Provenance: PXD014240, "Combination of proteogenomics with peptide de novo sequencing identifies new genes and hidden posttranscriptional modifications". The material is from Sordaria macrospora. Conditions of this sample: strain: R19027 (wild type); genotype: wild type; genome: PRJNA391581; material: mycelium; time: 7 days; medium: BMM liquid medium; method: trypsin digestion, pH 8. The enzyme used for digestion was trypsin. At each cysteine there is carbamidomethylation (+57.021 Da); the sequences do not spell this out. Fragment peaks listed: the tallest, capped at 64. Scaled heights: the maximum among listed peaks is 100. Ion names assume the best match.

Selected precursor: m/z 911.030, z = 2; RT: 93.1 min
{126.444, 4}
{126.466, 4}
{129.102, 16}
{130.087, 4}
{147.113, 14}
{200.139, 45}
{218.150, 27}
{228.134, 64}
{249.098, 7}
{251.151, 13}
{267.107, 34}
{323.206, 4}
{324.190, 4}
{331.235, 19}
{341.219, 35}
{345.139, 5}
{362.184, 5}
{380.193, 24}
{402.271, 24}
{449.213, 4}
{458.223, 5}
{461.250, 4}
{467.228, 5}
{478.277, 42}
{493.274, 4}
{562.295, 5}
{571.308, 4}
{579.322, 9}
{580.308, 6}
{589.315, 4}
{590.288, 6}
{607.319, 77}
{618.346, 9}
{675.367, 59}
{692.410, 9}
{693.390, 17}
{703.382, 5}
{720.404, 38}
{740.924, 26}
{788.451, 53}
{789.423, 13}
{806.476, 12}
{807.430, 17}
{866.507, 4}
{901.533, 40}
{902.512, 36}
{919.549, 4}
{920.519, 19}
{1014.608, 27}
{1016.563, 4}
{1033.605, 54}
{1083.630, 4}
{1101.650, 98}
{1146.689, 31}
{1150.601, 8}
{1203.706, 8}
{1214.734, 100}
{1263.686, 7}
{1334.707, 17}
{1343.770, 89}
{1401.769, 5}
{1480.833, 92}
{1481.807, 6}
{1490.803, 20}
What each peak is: 129.102 [y1-H2O], 130.087 [y1-NH3], 147.113 [y1], 200.139 [a2], 218.150 [y2], 228.134 [b2], 249.098 [int. HE-H2O], 251.151 [int. IH], 267.107 [int. HE], 323.206 [b3-H2O], 324.190 [b3-NH3], 331.235 [y3], 341.219 [b3], 345.139 [int. GSEA], 362.184 [int. IHE-H2O], 380.193 [int. IHE], 402.271 [y4], 461.250 [b4-NH3], 467.228 [int. HEIS], 478.277 [b4], 493.274 [int. LIHE], 579.322 [a5], 589.315 [b5-H2O], 590.288 [b5-NH3], 607.319 [b5], 618.346 [y6], 675.367 [y7], 692.410 [a6], 703.382 [b6-NH3], 720.404 [b6], 740.924 [y14^2], 788.451 [y8], 789.423 [b7-H2O], 807.430 [b7], 901.533 [y9], 902.512 [precursor-NH3^2], 920.519 [b8], 1014.608 [y10], 1033.605 [b9], 1083.630 [y11-H2O], 1101.650 [y11], 1146.689 [b10], 1203.706 [b11], 1214.734 [y12], 1343.770 [y13], 1401.769 [b13-H2O], 1480.833 [y14]
Putative peptide: NLIHEISLLLGSEALAK
Estimated confidence: 99%
Mods: none | Elemental formula: C82H141N21O25 | Calculated mass: 1820.0407 Da | Bonds covered: 14 of 16 | Protein match: uracil phosphoribosyltransferase (SMACR_00078, A0A8S8ZHV5) | Species: Sordaria macrospora | Observed mass: 1820.045 Da | Order taken from the database: N1-L2, S12-E13